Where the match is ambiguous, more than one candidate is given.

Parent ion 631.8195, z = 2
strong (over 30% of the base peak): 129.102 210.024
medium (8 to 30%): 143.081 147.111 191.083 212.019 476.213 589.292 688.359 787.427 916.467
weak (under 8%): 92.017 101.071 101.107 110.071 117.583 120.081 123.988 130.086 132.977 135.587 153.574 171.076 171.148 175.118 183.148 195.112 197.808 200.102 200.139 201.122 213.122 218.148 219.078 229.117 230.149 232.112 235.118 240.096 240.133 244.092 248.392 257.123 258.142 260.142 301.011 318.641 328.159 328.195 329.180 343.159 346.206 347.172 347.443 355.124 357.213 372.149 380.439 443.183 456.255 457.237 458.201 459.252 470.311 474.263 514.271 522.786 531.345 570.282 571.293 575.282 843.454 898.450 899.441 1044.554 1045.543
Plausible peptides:
1) SMKEVVDQQAK, probability 99%
Formula: C52H91N15O19S; Monoisotopic mass: 1261.6336 Da; Precursor error: -7.3 ppm; Intensity explained: 65%; Cleavages seen: 9 of 10; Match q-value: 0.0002; Protein's organism: Nitrospira moscoviensis; Neutral mass: 1261.624 Da
Peaks accounted for:
immonium Q	101.071
immonium K	101.107
y1-H2O	129.102
y1-NH3	130.086
y1	147.111
a2	191.083
y2-H2O	200.139
y2-NH3	201.122
y2	218.148
b2	219.078
int. QQA	328.159
y3-H2O	328.195
y3-NH3	329.180
int. VDQ	343.159
y3	346.206
b3	347.172
int. KEV	357.213
int. DQQ	372.149
int. DQQA	443.183
y4-H2O	456.255
y4-NH3	457.237
b4-H2O	458.201
y4	474.263
b4	476.213
y9-NH3++	514.271
y9++	522.786
b5	575.282
y5	589.292
y6	688.359
y7	787.427
y8-H2O	898.450
y8-NH3	899.441
y8	916.467
y9	1044.554

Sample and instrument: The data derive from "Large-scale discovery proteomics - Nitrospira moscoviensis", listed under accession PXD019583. Organism(s): Nitrospira moscoviensis. Sample details: run type: fraction series; strain: M-1; genome: NZ_CP011801.1; material: cells; medium: NOB mineral salts medium with nitrite; setting: membrane bioreactor, steady state; extract: soluble protein fraction, high pH reversed-phase fractionated; fraction: high pH fraction 2. Enzymatic digestion was performed using trypsin. Measurements were performed with Q Exactive as the instrument.